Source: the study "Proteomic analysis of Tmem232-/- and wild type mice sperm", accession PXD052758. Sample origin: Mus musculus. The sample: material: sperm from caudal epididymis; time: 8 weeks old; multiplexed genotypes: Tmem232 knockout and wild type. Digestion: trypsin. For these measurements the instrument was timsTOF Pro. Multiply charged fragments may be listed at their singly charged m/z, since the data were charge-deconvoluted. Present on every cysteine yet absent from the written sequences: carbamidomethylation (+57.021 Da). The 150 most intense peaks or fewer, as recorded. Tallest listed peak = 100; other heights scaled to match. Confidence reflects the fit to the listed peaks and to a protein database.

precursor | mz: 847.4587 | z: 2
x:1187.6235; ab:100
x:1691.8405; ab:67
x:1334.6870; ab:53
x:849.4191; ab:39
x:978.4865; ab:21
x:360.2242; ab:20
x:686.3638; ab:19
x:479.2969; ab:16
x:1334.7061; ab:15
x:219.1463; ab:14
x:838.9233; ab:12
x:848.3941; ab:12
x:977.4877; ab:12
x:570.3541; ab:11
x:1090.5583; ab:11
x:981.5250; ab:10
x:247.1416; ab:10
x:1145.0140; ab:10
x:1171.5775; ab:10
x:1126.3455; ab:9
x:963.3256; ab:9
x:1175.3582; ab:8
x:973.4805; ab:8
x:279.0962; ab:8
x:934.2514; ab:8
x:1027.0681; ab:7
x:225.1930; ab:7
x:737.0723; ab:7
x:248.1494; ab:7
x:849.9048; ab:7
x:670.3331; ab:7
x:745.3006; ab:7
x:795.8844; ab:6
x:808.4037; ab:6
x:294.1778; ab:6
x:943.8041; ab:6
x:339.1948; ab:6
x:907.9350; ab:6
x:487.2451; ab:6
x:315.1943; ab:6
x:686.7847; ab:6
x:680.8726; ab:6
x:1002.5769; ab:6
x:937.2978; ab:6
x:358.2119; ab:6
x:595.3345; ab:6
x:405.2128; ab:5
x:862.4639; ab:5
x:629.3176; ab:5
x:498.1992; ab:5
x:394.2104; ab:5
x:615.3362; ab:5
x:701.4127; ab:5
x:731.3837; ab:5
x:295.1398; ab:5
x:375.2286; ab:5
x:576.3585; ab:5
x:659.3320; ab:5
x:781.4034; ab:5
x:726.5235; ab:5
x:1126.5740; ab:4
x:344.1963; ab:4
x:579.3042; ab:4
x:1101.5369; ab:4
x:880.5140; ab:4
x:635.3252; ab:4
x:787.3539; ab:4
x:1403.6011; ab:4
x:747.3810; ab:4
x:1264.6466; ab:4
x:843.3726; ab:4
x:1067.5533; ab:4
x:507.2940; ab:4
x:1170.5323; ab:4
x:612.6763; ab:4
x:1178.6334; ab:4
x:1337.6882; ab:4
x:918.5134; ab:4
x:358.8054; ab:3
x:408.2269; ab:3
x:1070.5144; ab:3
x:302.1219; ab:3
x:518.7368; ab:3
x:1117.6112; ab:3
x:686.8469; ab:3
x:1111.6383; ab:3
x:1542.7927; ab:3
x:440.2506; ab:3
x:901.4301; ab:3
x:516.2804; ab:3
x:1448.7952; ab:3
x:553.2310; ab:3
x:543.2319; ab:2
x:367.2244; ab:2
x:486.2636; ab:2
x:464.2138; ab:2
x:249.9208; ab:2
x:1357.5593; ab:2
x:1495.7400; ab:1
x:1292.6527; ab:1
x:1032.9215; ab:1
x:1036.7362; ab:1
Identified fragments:
ion	m/z
a(2)	219.1463
b(2)	247.1416
IFP internal	358.2119
b(3)	360.2242
IQY internal	405.2128
a(4)	479.2969
b(4)	507.2940
y(10)-NH3++	659.3320
y(5)	686.3638
y(6)	849.4191
y(7)	977.4877
y(8)	1090.5583
y(9)	1187.6235
y(10)	1334.6870
Proposed peptides:
1) FVIFPIQYPDIWR | 99%
Mods: none
Elemental formula: C86H120N18O18
Theoretical neutral mass: 1692.9028 Da
Cleavages seen: 7 of 12
Taxon: Mus musculus